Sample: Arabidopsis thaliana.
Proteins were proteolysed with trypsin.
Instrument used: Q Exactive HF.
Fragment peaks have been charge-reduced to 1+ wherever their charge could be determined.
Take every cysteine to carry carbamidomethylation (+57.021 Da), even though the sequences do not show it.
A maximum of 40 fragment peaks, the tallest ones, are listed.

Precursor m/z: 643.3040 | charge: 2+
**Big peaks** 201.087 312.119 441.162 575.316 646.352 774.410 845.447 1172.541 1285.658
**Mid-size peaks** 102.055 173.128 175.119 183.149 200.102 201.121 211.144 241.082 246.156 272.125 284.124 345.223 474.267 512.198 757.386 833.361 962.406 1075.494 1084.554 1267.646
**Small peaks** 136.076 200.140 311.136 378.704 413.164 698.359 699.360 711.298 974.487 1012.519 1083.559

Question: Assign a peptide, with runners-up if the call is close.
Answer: (pyro)-QEAEAQATEVAR - confident, 99%

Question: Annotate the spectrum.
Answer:
m/z 102.055: imm. E
m/z 175.119: y1
m/z 200.102: AQ internal
m/z 201.087: EA internal
m/z 241.082: b2
m/z 246.156: y2
m/z 272.125: AEA internal
m/z 284.124: a3
m/z 312.119: b3
m/z 345.223: y3
m/z 378.704: y7-H2O++
m/z 413.164: a4
m/z 441.162: b4
m/z 474.267: y4
m/z 512.198: b5
m/z 575.316: y5
m/z 646.352: y6
m/z 711.298: b7
m/z 757.386: y7-NH3
m/z 774.410: y7
m/z 845.447: y8
m/z 974.487: y9

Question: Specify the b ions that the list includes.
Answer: b2, b3, b4, b5 and b7.